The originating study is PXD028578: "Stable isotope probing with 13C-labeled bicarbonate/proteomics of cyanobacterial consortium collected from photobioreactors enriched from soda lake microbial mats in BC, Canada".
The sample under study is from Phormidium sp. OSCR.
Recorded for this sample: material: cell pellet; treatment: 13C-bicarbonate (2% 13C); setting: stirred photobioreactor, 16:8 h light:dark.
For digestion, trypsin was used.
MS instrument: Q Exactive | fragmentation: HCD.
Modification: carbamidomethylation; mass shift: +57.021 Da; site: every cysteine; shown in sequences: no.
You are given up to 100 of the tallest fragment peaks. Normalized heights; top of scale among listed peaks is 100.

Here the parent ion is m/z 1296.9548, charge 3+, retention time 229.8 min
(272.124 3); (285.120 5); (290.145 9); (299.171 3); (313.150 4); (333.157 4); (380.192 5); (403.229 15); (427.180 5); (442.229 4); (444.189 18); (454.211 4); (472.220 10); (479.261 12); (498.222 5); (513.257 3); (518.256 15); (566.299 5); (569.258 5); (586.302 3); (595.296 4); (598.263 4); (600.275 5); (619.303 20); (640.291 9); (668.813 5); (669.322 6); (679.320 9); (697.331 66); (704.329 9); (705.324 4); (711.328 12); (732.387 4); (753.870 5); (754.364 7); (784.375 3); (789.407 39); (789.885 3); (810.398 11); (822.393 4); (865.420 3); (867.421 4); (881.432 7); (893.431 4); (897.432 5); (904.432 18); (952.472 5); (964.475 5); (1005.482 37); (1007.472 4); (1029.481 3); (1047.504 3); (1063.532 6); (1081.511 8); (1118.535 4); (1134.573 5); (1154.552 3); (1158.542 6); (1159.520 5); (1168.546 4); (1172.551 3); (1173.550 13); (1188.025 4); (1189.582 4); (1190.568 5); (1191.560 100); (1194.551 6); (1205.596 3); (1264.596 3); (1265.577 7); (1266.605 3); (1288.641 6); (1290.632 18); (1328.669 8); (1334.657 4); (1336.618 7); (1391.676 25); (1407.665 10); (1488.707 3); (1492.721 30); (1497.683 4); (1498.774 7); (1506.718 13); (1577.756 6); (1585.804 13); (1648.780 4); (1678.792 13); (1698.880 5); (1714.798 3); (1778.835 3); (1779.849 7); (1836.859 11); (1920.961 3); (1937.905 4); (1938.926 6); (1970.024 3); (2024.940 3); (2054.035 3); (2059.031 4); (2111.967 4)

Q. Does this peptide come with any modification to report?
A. Modifications to report: none.

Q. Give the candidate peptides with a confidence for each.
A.
#1 MSPQPGVPAEEAAAAVAAESSTGTWTTVWTDGLTDLDR (probable)

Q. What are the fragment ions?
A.
290.145	y2
403.229	y3
518.256	y4
619.303	y5
732.387	y6
789.407	y7
904.432	y8
1005.482	y9
1191.560	y10
1290.632	y11
1391.676	y12
1492.721	y13
1678.792	y14
1779.849	y15
1836.859	y16
1937.905	y17
2024.940	y18
2111.967	y19
444.189	b4
598.263	b6
697.331	b7
865.420	b9
1194.551	b12
1265.577	b13
1336.618	b14
1407.665	b15
1506.718	b16
1577.756	b17
1648.780	b18
1173.550	y10-H2O
1714.798	y34-NH3(2+)
1778.835	y35-NH3(2+)
679.320	b7-H2O
1488.707	b16-H2O
272.124	internal-EAA
313.150	internal-SPQ
380.192	internal-PQPG
427.180	internal-PAEE
479.261	internal-PQPGV
569.258	internal-PAEEAA